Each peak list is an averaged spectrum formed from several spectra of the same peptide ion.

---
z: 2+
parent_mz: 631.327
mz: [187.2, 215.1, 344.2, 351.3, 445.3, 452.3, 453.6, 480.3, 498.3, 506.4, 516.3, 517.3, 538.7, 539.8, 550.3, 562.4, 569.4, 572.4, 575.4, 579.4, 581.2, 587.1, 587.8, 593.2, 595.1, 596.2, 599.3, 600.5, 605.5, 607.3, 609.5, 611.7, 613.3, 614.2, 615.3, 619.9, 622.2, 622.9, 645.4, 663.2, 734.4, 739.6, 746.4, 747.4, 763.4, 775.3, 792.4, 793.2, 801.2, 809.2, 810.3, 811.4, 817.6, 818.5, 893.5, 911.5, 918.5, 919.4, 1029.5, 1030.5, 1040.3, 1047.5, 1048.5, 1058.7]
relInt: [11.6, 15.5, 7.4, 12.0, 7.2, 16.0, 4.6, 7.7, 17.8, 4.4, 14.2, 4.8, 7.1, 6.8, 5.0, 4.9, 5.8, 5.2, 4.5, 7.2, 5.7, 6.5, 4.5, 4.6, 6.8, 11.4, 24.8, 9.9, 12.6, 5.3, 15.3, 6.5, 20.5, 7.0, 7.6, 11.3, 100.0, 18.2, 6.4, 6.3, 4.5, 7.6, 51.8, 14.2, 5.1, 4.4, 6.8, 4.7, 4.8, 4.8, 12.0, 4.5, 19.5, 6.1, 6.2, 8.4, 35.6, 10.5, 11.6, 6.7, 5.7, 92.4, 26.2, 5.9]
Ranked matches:
1. TLETAFFTFGK - 99%
PTMs: none | Chemical formula: C61H88N12O17 | Theoretical neutral mass: 1260.6390 Da | Matched intensity: 66% | Cleavages seen: 7 of 10 | From protein: Probable cyclin-dependent kinase 9 (cdk9, Q96WV9) | Position in protein: 300-310 | Organism: Schizosaccharomyces pombe | Residues the ladder does not order: T1-L2, F9-K11
Peaks accounted for:
351.3: y3 +FGK
452.3: y4 +T
599.3: y5 +F
746.4: y6 +F
817.6: y7 +A
918.5: y8 +T
1047.5: y9 +E
215.1: b2 +TL
344.2: b3 +E
445.3: b4 +T
516.3: b5 +A
810.3: b7 +FF
911.5: b8 +T
1029.5: y9-H2O
498.3: b5-H2O
645.4: b6-H2O
792.4: b7-H2O
893.5: b8-H2O
187.2: a2
622.2: precursor-H2O(2+)
517.3: b5+i
747.4: y6+i
811.4: b7+i
818.5: y7+i
919.4: y8+i
1048.5: y9+i

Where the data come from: This one is from Schizosaccharomyces pombe. Precursor fragmentation: CID. Expect fragment mass errors of up to 0.5 m/z.